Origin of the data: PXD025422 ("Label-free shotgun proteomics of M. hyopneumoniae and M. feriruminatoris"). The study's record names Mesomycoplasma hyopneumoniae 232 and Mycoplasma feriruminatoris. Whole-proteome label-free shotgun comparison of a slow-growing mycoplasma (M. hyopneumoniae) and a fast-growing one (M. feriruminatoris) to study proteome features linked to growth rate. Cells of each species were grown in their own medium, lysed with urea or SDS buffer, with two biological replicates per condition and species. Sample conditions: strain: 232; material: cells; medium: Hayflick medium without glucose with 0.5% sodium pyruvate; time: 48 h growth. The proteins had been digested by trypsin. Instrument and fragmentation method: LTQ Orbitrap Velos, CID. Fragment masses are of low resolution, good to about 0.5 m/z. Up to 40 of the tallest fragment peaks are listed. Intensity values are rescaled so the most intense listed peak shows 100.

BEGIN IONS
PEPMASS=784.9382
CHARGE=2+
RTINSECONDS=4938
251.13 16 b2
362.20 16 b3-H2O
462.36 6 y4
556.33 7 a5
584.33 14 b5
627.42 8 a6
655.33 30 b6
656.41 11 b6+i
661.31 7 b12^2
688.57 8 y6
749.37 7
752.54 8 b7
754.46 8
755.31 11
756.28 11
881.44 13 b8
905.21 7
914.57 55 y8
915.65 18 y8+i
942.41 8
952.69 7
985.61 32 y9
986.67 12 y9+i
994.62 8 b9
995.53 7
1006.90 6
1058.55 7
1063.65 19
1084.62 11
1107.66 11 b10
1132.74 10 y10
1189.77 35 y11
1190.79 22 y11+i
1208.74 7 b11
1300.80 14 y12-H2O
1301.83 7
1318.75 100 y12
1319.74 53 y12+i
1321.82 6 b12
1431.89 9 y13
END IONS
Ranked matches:
* HIEGFAPELLTITK | 0.99
Molecular formula: C73H117N17O21 | Precursor error: +0.5 ppm | Cleavages seen: 12 of 13 | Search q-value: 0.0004 | Source protein: Proline--tRNA ligase (proS, Q600Q7) | Order not shown by the fragments: T13-K14